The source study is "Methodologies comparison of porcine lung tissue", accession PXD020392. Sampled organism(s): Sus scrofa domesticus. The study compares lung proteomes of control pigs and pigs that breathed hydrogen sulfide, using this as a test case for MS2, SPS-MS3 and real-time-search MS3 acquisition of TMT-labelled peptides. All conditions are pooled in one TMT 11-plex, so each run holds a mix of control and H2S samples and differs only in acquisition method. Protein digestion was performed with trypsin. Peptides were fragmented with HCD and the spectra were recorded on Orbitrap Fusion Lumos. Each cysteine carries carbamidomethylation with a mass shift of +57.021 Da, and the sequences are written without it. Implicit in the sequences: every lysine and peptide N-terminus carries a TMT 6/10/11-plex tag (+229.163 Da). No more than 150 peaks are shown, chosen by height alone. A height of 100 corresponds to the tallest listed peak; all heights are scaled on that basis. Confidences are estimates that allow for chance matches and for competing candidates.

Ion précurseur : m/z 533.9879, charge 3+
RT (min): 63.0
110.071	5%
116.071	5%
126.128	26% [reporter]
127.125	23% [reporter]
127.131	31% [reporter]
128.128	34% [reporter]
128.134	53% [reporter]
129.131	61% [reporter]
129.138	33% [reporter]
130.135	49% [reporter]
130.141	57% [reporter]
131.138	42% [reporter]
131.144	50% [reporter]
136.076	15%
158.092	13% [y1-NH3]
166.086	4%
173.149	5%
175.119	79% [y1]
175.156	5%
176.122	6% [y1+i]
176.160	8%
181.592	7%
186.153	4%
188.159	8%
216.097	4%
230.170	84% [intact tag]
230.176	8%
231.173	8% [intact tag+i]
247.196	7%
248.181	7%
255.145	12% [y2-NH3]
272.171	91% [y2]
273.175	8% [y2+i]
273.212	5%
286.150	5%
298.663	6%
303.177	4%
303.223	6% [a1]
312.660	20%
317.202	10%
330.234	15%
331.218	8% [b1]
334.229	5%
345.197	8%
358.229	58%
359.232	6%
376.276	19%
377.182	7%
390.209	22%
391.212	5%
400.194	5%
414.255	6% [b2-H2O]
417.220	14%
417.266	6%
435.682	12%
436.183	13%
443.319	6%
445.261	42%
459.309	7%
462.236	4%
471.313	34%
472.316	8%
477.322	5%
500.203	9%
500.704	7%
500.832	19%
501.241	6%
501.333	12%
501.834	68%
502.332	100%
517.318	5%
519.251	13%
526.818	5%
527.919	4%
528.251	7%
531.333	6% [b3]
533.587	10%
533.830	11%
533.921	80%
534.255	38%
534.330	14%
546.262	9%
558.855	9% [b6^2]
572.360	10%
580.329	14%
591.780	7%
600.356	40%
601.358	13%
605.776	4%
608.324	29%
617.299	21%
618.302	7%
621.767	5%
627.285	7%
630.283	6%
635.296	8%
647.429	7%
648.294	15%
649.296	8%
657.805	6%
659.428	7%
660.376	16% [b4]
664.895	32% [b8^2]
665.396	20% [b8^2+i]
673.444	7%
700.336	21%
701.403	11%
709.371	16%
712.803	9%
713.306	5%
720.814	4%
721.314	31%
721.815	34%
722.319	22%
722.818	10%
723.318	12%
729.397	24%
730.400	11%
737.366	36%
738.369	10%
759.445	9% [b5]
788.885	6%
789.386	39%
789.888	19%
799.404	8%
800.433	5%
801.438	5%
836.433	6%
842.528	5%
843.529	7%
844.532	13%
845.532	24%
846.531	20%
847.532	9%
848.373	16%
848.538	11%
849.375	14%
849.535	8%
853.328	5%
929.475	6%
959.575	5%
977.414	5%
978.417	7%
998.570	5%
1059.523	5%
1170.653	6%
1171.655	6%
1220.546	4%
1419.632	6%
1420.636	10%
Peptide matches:
- TTVEVKPDPR | 99%
Modified residues: only the fixed ones
Error: +1.3 ppm
Bonds covered: 7 of 9
Precursor neutral mass: 1598.942 Da
Probable second peptide in the scan: SQYEVM[+15.9949]AEQNR [z=3] - y3 417.220, b2 445.261, y4 546.262, b3 608.324, y5 617.299, b4 737.366, b5 836.433